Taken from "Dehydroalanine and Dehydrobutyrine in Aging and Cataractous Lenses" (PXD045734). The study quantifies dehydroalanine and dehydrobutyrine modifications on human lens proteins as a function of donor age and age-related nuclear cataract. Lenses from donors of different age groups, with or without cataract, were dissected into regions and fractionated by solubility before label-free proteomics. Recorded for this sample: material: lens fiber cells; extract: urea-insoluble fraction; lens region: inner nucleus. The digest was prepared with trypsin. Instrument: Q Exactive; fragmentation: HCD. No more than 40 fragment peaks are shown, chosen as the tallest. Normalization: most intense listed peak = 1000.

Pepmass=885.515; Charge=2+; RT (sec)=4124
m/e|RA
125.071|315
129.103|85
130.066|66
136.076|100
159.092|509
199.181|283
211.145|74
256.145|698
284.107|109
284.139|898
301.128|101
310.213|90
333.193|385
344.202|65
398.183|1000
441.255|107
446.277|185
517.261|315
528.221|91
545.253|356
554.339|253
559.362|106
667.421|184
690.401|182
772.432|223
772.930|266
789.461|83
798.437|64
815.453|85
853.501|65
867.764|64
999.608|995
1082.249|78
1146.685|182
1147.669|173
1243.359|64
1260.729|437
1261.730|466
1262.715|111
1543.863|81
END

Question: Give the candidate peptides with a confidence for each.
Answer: IIPWNFPLVMLIWK
Confidence: confident, 99%
Competing matches: none close

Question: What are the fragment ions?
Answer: int PWN 398.183, y8 999.608, imm(W) 159.092, y10 13C 1261.730, y10 1260.729, y2 333.193, int PWNF 545.253, a2 199.181, y12 2+ 13C 772.930, int PLVML 554.339, y12 2+ 772.432, y3 446.277, int PLVMLI 667.421, y9 1146.685, y5 690.401, int PLVM 441.255, y4 559.362, int PLV 310.213, y1-H2O 129.103, y6 789.461, y12 1543.863, int LVM 344.202

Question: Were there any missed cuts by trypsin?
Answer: No missed cleavages.

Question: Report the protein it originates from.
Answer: Aldehyde dehydrogenase 1A1 (ALDH1A1, P00352), residues 166 to 179.

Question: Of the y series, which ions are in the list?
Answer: y2, y3, y4, y5, y6, y8, y9, y10 and y12.

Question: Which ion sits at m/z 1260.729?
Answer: What appears at m/z 1260.729 is y10, namely the last 10 residues (NFPLVMLIWK), charge 1+.